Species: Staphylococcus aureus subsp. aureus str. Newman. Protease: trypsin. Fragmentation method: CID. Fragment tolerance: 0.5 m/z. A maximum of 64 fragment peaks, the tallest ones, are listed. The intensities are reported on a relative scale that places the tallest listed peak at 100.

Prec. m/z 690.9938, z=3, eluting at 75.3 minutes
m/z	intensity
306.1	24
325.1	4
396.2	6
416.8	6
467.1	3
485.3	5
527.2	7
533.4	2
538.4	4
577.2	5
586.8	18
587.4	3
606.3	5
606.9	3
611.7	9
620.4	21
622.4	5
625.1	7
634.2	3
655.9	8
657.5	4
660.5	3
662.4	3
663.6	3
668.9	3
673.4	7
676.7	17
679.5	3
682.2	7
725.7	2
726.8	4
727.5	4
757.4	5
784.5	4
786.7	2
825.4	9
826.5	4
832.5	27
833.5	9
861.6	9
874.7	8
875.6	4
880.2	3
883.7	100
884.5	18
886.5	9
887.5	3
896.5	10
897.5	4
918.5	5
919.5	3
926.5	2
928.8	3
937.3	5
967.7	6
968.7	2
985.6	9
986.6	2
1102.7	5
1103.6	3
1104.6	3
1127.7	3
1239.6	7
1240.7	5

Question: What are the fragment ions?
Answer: 306.1 is y2 | 622.4 is y5 | 832.5 is y7 | 586.8 is y15+++ | 985.6 is y17++ | 918.5 is b8 | 1102.7 is b10 | 1239.6 is b11 | 620.4 is b11++ | 668.9 is b12++ | 883.7 is b16++ | 874.7 is b16-H2O++ | 611.7 is b11-NH3++ or b11-H2O++ | 833.5 is y7 M+1 | 919.5 is b8 M+1 | 1103.6 is b10 M+1 | 1240.7 is b11 M+1

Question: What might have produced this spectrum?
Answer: TPDGEFRDIAHPINSDMR
P(correct): 99%
Could also be: none in contention

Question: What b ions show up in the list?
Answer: b8, b10, b11, b12 and b16.

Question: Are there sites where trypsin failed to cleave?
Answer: 1, located after R7.

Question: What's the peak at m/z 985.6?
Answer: m/z 985.6, ion y17++, the last 17 residues (PDGEFRDIAHPINSDMR), charge 2+.

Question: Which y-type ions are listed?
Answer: y2, y5, y7, y15 and y17.